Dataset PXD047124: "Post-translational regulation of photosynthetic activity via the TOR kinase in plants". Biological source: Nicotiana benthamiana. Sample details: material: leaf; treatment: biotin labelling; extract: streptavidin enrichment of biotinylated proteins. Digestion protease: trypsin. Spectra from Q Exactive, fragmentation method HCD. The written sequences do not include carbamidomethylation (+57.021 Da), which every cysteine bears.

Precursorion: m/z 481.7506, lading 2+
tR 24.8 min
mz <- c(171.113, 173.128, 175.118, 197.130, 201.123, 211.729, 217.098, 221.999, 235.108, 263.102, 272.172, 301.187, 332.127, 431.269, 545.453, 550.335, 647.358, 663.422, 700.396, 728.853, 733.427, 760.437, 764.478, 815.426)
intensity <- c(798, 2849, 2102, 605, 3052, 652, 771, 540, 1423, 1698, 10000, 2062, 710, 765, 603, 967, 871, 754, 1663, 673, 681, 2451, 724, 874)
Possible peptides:
1. FDSLIDPR, 98%
PTMs: none
Chemical formula: C43H67N11O14
Error: -0.3 ppm
Share of listed intensity explained: 64%
Cleavages seen: 4 of 7
Order taken from the database: S3-D6
Fragment matches:
175.118 y1
272.172 y2
700.396 y6
815.426 y7
263.102 b2
332.127 b3-H2O
235.108 a2
173.128 int. SL-CO
201.123 int. SL